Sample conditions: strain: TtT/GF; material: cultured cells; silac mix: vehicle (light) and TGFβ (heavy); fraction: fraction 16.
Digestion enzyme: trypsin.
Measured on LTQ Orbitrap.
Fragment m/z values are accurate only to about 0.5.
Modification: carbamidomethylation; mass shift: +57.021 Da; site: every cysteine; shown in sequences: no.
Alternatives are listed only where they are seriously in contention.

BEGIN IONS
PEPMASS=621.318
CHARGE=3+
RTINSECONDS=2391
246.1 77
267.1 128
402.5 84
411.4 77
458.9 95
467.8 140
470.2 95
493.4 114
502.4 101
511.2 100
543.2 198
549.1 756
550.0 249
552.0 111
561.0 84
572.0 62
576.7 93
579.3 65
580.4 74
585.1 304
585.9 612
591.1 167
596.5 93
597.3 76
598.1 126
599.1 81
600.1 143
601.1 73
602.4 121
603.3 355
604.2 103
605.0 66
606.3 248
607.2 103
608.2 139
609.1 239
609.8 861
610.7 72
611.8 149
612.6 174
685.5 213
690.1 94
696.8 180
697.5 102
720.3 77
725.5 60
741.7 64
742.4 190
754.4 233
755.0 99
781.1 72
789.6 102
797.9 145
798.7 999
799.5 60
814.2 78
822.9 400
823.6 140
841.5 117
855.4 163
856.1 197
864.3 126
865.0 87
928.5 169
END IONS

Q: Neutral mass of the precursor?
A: 1860.932 Da, calculated as (m/z − 1.00728) × 3.

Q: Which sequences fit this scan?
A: GCHDHLTLSVSR(+6.02)PENK(+6.02) - 99%

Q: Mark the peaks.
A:
y2 267.1
y4 493.4
y6 742.4
y7 841.5
y8 928.5
y10²⁺ 572.0
y12²⁺ 696.8
y13²⁺ 754.4
y14²⁺ 822.9
y14³⁺ 549.1
b4 470.2
b6 720.3
b7²⁺ 411.4
b8²⁺ 467.8
b9²⁺ 511.2
b10²⁺ 561.0
b12²⁺ 685.5
b14²⁺ 798.7
b15²⁺ 855.4
y14-H2O²⁺ 814.2
b9-H2O²⁺ 502.4
a5 579.3

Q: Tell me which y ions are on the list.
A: y2, y4, y6, y7, y8, y10, y12, y13 and y14.

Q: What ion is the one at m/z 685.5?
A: It is b12²⁺ at m/z 685.5: the first 12 residues (GCHDHLTLSVSR), charge 2+.